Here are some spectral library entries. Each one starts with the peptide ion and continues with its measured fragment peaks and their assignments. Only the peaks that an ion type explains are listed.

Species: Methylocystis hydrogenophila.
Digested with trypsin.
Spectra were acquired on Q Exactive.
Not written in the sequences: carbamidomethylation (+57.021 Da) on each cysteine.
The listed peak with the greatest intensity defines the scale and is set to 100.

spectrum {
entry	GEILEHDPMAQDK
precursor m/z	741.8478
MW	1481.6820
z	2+
#mass;Intensity;ion
110.0716;20;imm(H)
129.1024;37;y1-H2O+
130.0864;23;y1-NH3+
147.1129;43;y1+
187.0715;24;b2+
253.0933;13;int HD
262.1401;30;y2+
272.1590;11;a3+
300.1556;63;b3+
373.1700;11;y3-NH3+
413.2379;11;b4+
461.2384;19;y4+
471.2122;28;y8++
535.7311;12;y9++
592.2747;28;y5+
648.8147;25;y11++
679.3397;14;b6+
689.3290;100;y6+
732.8412;19;p-H2O++
794.3611;44;b7+
804.3558;30;y7+
941.4128;50;y8+
1022.4660;13;b9+
1070.4585;31;y9+
1093.4984;18;b10+
1183.5398;22;y10+
1336.5837;11;b12+
}
Reliability: 99%

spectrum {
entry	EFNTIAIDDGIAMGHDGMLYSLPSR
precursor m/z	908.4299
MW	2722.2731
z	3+
#mass;Intensity;ion
198.0875;12;int NT-H2O
216.0979;14;int NT
249.1236;29;a2+
259.1079;14;b2-H2O+
277.1178;14;b2+
359.2038;34;y3+
373.1494;21;b3-H2O+
391.1611;10;b3+
472.2869;8;y4+
474.1980;50;b4-H2O+
492.2088;20;b4+
559.3215;16;y5+
587.2827;16;b5-H2O+
638.3126;8;y11++
658.3176;8;b6-H2O+
722.3826;16;y6+
732.3425;8;y13++
767.8598;22;y14++
835.4724;9;y7+
852.9126;30;y16++
910.4249;21;y17++
967.9405;38;y18++
1023.5301;30;y9+
1060.0022;100;y20++
1116.5438;21;y21++
1138.5552;32;y10+
1167.0709;8;y22++
1275.6151;14;y11+
1332.6370;37;y12+
1463.6787;22;y13+
1534.7151;28;y14+
}
Reliability: 99%

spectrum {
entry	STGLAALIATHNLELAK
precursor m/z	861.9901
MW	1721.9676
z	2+
#mass;Intensity;ion
129.1024;15;y1-H2O+
147.1131;19;y1+
218.1507;22;y2+
228.0979;28;b3-H2O+
246.1084;25;b3+
331.1979;23;a4+
331.2352;14;y3+
359.1922;19;b4+
412.2201;24;b5-H2O+
430.2305;18;b5+
483.2565;29;b6-H2O+
501.2666;28;b6+
586.3585;13;a7+
596.3438;17;b7-H2O+
614.3522;25;b7+
647.3798;15;y12++
682.8974;17;y13++
687.4047;17;y6+
767.9503;14;y15++
824.4548;32;y7+
925.5084;44;y8+
996.5466;100;y9+
1109.6298;88;y10+
1222.7173;48;y11+
1293.7531;51;y12+
1364.7910;36;y13+
1392.7509;14;b14+
1505.8367;11;b15+
}
Reliability: 99%